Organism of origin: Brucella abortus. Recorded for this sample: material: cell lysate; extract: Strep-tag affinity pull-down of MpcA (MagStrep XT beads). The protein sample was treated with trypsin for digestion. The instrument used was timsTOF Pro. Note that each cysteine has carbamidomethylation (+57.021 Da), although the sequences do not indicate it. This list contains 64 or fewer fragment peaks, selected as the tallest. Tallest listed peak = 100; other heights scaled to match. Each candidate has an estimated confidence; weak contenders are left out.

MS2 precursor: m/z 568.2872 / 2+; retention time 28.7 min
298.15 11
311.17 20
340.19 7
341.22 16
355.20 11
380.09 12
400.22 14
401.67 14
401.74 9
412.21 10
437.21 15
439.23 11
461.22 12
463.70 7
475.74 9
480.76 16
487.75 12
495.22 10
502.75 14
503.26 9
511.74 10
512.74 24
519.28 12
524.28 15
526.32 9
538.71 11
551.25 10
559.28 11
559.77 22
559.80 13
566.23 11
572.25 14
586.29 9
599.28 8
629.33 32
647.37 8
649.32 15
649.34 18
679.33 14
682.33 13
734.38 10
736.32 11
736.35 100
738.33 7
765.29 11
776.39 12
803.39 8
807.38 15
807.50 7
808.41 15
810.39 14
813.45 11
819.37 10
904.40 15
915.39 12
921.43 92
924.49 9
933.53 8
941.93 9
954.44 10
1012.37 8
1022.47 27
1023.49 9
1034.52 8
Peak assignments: y3 at 437.21, y5 at 679.33, y6 at 736.35, y7 at 807.38, y8 at 921.43, y8²⁺ at 461.22, y9 at 1022.47, y9²⁺ at 511.74, b4 at 400.22, y8-NH3 at 904.40, b3-H2O at 311.17, b5-H2O at 439.23, b7-NH3 at 682.33, precursor-H2O²⁺ at 559.28, precursor-NH3²⁺ at 559.77
ID: ITNAGLEMMR 0.99
Modifications: none; Monoisotopic mass: 1134.5525 Da; Bond coverage: 6 of 9; Order not shown by the fragments: L6-E7, M8-R10